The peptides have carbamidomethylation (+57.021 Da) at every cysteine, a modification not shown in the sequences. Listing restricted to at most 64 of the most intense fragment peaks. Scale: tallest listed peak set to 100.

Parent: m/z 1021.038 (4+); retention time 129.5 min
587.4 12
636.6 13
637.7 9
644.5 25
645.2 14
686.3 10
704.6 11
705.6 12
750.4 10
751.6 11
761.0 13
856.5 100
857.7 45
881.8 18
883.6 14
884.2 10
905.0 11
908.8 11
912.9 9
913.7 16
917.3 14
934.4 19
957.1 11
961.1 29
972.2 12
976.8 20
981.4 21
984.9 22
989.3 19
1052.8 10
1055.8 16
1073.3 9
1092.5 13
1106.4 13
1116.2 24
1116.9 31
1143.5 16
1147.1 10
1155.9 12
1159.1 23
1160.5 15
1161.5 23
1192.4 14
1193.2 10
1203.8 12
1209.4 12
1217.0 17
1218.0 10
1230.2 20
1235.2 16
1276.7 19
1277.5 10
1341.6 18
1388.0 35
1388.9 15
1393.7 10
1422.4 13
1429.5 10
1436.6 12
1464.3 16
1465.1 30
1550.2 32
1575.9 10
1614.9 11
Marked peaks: 644.5 = y6 | 856.5 = y8 | 984.9 = y9 | 1055.8 = y10 | 883.6 = y16++ | 1073.3 = y28+++ | 1192.4 = y31+++ | 1235.2 = y32+++ | 761.0 = b12++ | 881.8 = b14++ | 917.3 = b15++ | 981.4 = b16++ | 1159.1 = b19++ | 1276.7 = b21++ | 1341.6 = b22++ | 1464.3 = b24++ | 857.7 = y8 isotope
ID: KIHEEEVRELQEQLAQQQVHVEMDVAKPDLTAALR 0.99
Modifications: none | Chemical formula: C175H290N52O58S | Backbone bonds with an ion: 15 of 34 | Taxon: Bos taurus | Neutral mass: 4080.123 Da

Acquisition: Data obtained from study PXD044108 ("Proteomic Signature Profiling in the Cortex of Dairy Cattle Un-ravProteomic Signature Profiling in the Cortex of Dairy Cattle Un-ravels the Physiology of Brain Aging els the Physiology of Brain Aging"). Sample from Bos taurus. Recorded for this sample: material: brain cortex; health: healthy; treatment: aged (16-24 years). The proteins had been digested by trypsin. Tandem mass spectra were obtained on LTQ Orbitrap by means of CID fragmentation. Expect fragment mass errors of up to 0.5 m/z.